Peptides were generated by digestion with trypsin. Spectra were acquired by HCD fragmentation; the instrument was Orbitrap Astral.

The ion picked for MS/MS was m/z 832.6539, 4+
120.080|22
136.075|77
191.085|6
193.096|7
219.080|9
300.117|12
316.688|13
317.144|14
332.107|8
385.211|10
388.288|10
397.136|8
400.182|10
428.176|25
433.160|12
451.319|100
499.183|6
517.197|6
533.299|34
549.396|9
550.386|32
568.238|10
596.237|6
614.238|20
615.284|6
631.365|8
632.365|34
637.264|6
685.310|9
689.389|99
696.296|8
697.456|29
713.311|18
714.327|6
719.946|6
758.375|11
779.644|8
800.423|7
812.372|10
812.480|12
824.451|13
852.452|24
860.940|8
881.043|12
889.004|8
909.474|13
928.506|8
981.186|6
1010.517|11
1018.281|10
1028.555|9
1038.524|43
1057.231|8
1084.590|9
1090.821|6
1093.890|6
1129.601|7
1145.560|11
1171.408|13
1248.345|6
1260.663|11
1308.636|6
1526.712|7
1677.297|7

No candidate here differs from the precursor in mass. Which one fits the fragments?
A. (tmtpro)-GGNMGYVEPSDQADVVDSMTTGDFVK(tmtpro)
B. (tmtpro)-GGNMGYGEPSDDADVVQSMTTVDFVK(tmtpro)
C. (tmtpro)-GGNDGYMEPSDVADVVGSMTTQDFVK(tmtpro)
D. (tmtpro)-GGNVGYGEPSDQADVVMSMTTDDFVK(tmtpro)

(tmtpro)-GGNVGYGEPSDQADVVMSMTTDDFVK(tmtpro), listed as D.

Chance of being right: 0.99
Fragment ions: {"120.080": "Imm-F", "136.075": "Imm-Y", "191.085": "MS-CO internal", "219.080": "MS internal", "300.117": "PSD internal", "332.107": "TDD internal", "385.211": "ADVV internal", "428.176": "PSDQ internal", "451.319": "y1+", "533.299": "b3+", "550.386": "y2+", "614.238": "PSDQAD internal", "632.365": "b4+", "689.389": "b5+", "697.456": "y3+", "812.480": "y4+", "824.451": "a6+", "852.452": "b6+", "909.474": "b7+", "1010.517": "a8+", "1028.555": "y6+", "1038.524": "b8+", "1129.601": "y7+", "1145.560": "y18++"}